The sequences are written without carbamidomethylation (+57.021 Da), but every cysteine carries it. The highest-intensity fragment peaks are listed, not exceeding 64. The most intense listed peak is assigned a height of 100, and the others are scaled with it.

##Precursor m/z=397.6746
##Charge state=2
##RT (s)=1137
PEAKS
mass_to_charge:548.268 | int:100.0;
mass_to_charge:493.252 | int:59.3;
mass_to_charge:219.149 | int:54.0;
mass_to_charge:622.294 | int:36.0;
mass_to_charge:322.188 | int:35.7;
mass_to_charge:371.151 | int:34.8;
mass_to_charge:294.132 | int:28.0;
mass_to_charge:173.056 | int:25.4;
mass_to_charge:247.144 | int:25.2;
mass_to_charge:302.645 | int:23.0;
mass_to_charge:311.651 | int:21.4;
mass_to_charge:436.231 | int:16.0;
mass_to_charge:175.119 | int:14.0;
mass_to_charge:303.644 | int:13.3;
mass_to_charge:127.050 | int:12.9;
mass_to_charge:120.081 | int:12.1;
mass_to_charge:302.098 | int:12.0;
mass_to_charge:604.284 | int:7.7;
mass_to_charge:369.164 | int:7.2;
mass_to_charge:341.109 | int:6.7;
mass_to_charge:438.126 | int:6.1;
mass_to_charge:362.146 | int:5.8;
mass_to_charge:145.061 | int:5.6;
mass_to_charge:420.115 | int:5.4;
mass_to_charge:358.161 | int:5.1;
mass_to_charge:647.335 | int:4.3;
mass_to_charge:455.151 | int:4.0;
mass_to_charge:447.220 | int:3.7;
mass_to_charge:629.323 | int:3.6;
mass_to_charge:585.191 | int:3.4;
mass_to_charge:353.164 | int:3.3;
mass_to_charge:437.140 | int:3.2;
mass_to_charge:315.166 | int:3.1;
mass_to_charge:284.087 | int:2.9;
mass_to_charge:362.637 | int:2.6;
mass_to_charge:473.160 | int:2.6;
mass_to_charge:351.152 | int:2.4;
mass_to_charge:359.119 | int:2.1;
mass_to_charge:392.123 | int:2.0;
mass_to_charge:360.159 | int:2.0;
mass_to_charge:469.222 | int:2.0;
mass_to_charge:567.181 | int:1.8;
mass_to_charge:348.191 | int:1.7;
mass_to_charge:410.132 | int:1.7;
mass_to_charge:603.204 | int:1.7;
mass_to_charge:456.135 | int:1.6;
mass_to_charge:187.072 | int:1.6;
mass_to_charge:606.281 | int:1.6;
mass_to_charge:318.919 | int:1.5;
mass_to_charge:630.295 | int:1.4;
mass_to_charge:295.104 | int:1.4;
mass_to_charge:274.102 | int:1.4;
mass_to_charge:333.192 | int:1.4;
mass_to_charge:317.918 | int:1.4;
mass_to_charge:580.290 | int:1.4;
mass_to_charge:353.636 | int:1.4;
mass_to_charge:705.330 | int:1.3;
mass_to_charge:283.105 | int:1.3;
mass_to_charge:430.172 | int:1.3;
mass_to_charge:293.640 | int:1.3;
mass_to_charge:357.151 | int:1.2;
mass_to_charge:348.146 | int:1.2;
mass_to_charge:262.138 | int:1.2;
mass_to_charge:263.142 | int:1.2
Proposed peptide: GDEGNFR
Conf.: firm
Next best: none in contention
Modifications: none; Molecular formula: C32H47N11O13; Precursor mass error: -1.0 ppm; Explained intensity: 46%; Cleavages seen: 6 of 6; Neutral mass: 793.335 Da; Order not fixed by the main ion series: none
Interpreted peaks: y4 at 493.252; y5 at 622.294; y2 at 322.188; b2 at 173.056; y5-H2O²⁺ at 302.645; y5²⁺ at 311.651; y3 at 436.231; y1 at 175.119; immonium F at 120.081; b3 at 302.098; y5-H2O at 604.284; y6²⁺ at 369.164; b4-H2O at 341.109; a2 at 145.061; b5-H2O at 455.151; b3-H2O at 284.087; b5 at 473.160; b4 at 359.119; y6-H2O²⁺ at 360.159; b6-NH3 at 603.204; b5-NH3 at 456.135; internal EG at 187.072; a3 at 274.102

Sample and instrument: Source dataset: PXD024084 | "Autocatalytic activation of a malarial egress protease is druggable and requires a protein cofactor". The origin of the sample is Plasmodium falciparum 3D7. Schizont lysates were immunoprecipitated with anti-HA magnetic beads, separated by SDS-PAGE, and Coomassie bands were excised and digested in-gel with trypsin. Nano-LC on a C18 EasySpray column, DDA on an Orbitrap Fusion Lumos. Recorded for this sample: material: schizonts (in human erythrocytes); extract: anti-HA immunoprecipitate, SDS-PAGE gel band; fraction: gel band H. Digestion of the proteins employed trypsin. Measured on Orbitrap Fusion Lumos (CID).